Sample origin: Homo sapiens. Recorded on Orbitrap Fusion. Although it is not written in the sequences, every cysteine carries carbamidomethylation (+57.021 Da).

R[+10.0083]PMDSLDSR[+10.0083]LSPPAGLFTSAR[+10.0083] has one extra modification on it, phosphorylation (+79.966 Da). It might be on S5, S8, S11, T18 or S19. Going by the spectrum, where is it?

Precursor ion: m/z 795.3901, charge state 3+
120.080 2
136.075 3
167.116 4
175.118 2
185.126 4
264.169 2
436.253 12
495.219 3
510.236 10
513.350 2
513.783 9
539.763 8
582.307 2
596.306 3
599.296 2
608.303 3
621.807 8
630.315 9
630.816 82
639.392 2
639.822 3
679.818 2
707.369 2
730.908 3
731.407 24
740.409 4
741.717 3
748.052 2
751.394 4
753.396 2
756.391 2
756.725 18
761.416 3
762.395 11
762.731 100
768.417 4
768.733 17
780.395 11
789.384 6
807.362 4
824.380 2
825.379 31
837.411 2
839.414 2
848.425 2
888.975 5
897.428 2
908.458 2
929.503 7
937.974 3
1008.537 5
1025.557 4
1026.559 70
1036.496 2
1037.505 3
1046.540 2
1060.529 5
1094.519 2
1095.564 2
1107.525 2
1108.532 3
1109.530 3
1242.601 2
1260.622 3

Placement on S11 fits b9++ at 539.763 and b10++ at 596.306; placement on S8 does not. The ions b9++ at 539.763, y14++ at 780.395 and b7 at 825.379 fit S11 and not S5. The assignment to S11 agrees with y10++ at 513.783, y9 at 929.503 and y10 at 1026.559, while the assignment to T18 does not. The position is S11, as in R[+10.0083]PMDSLDSR[+10.0083]LS[+79.9663]PPAGLFTSAR[+10.0083].

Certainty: 0.99
Labelled peaks: 185.126: y1, 761.416: y7, 929.503: y9, 1026.559: y10, 513.783: y10++, 780.395: y14++, 937.974: y17++, 1109.530: y20++, 264.169: b2, 510.236: b4, 825.379: b7, 539.763: b9++, 596.306: b10++, 897.428: b16++, 167.116: y1-H2O, 731.407: y14-H3PO4++, 888.975: y17-H3PO4++, 807.362: b7-H2O, 1260.622: b11-H3PO4, 630.816: b11-H3PO4++, 762.731: parent-H3PO4+++, 789.384: parent-H2O+++, 436.253: int(PPAGL), 120.080: Imm-F